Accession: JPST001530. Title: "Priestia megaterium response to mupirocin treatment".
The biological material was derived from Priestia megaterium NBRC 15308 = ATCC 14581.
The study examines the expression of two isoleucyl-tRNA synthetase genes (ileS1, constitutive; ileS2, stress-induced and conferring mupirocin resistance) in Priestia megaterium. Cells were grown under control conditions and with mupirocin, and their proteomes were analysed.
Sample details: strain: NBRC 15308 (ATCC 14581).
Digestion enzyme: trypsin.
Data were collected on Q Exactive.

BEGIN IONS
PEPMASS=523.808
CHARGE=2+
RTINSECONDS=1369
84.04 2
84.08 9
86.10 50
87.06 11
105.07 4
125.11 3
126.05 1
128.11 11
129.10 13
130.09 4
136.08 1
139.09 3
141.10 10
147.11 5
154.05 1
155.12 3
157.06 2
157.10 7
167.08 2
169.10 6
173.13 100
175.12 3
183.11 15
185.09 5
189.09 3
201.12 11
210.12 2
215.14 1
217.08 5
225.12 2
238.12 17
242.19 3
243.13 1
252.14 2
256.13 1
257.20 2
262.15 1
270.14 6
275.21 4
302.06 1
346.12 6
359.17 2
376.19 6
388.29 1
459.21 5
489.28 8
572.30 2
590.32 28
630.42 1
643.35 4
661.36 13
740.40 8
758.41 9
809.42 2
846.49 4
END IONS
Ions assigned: [(84.04, "immonium E-H2O"), (84.08, "immonium K-NH3"), (86.10, "immonium L/I"), (129.10, "y1-H2O+"), (130.09, "y1-NH3+"), (147.11, "y1+"), (173.13, "a2+"), (183.11, "b2-H2O+"), (189.09, "int SE-CO"), (201.12, "b2+"), (215.14, "int EI-CO"), (217.08, "int SE"), (225.12, "int EI-H2O"), (242.19, "int IK"), (243.13, "int EI"), (257.20, "y2-H2O+"), (270.14, "b3-H2O+"), (275.21, "y2+"), (346.12, "int SEE"), (388.29, "y3+"), (459.21, "int ISEE"), (630.42, "y5+"), (846.49, "y7+")]
Matches:
  SISEEIIKK (0.99)
Calculated monoisotopic mass: 1045.6019 Da
Bonds covered: 5 of 8
Taxon: Priestia megaterium
Order not shown by the fragments: S1-I2, S3-E4, E5-I6